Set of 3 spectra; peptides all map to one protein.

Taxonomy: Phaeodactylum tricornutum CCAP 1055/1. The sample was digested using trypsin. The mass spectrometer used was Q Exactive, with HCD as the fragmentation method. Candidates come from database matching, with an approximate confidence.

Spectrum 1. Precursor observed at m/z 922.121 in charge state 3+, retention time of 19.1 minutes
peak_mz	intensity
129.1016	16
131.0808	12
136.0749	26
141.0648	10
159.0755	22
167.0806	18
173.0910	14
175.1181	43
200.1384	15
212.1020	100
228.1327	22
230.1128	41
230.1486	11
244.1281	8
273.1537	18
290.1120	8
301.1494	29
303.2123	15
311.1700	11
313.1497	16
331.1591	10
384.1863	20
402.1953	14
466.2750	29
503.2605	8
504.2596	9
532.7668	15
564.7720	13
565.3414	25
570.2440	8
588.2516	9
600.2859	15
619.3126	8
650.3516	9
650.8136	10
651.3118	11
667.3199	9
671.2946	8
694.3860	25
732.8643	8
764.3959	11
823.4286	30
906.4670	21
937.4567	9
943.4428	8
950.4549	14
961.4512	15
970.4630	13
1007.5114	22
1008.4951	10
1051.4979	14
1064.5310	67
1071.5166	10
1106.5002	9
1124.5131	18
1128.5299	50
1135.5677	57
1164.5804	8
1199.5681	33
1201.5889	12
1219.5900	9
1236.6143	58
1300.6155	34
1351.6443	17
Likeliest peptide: ASAATGETKGSYLNITAGTM(ox)EEVYKR [99%]
Labelled peaks:
175.12 y1
303.21 y2
466.28 y3
565.34 y4
694.39 y5
823.43 y6
970.46 y7
1071.52 y8
1128.53 y9
564.77 y9++
1199.57 y10
600.29 y10++
1300.62 y11
650.81 y11++
159.08 b2
230.11 b3
301.15 b4
402.20 b5
961.45 b11
1124.51 b12
1351.64 b14
732.86 b15++
906.47 y7-CH4SO
1007.51 y8-CH4SO
1064.53 y9-CH4SO
532.77 y9-CH4SO++
1135.57 y10-CH4SO
1236.61 y11-CH4SO
937.46 y16-NH3++
141.06 b2-H2O
212.10 b3-H2O
384.19 b5-H2O
570.24 b7-H2O
671.29 b8-H2O
943.44 b11-H2O
1106.50 b12-H2O
1219.59 b13-H2O
667.32 b14-H2O++
131.08 a2
273.15 a4
173.09 int AT
200.14 int LN-CO
228.13 int LN
230.15 int TK
244.13 int AAT
331.16 int SAAT
136.07 immonium Y
651.31 y11++ isotope

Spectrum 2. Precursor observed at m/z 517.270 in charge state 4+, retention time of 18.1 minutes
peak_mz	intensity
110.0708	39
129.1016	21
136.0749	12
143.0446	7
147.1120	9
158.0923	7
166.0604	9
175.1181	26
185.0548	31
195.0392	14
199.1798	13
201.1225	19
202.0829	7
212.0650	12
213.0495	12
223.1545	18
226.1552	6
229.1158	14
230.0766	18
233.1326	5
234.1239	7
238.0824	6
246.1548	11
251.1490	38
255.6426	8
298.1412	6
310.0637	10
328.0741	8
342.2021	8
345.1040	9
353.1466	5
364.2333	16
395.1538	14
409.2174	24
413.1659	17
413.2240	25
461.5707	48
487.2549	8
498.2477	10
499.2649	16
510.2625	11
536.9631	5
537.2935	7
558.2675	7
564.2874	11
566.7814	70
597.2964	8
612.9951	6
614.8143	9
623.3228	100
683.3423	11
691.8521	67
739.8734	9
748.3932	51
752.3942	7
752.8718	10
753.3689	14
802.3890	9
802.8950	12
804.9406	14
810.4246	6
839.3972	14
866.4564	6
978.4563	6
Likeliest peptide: DNDLILHLHRAGNSTYAR [99%]
Labelled peaks:
175.12 y1
246.15 y2
409.22 y3
510.26 y4
597.30 y5
839.40 y8
498.25 y9++
566.78 y10++
623.32 y11++
691.85 y12++
461.57 y12+++
748.39 y13++
499.26 y13+++
804.94 y14++
536.96 y14+++
613.00 y16+++
230.08 b2
345.10 b3
158.09 y1-NH3
558.27 y10-NH3++
614.81 y11-NH3++
683.34 y12-NH3++
739.87 y13-NH3++
212.07 b2-H2O
213.05 b2-NH3
328.07 b3-NH3
202.08 a2
201.12 int DL-CO
223.15 int LH-CO
229.12 int DL
251.15 int LH
342.20 int DLI
364.23 int ILH
110.07 immonium H
136.07 immonium Y
537.29 y14+++ isotope

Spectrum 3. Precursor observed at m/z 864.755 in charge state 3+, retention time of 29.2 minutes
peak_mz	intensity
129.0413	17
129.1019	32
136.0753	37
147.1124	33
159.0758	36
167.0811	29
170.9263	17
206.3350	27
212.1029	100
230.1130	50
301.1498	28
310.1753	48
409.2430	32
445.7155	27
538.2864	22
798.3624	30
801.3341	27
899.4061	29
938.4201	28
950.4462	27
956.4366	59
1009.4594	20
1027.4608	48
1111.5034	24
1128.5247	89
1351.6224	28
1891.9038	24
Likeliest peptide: ASAATGETKGSYLNITAGTMEEVYK [99%]
Labelled peaks:
147.11 y1
310.18 y2
409.24 y3
538.29 y4
798.36 y6
956.44 y8
1128.52 y10
159.08 b2
230.11 b3
301.15 b4
129.10 y1-H2O
938.42 y8-H2O
1009.46 y9-H2O
1111.50 y10-NH3
212.10 b3-H2O
136.08 immonium Y

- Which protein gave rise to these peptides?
  Ribulose bisphosphate carboxylase large chain (rbcL, Q9TK52).

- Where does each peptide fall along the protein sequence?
  ASAATGETKGSYLNITAGTMEEVYK (232-256), ASAATGETKGSYLNITAGTMEEVYKR (232-257), DNDLILHLHRAGNSTYAR (289-306).

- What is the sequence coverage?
  Of the 490 residues in the protein, the peptides cover 44, or 9%.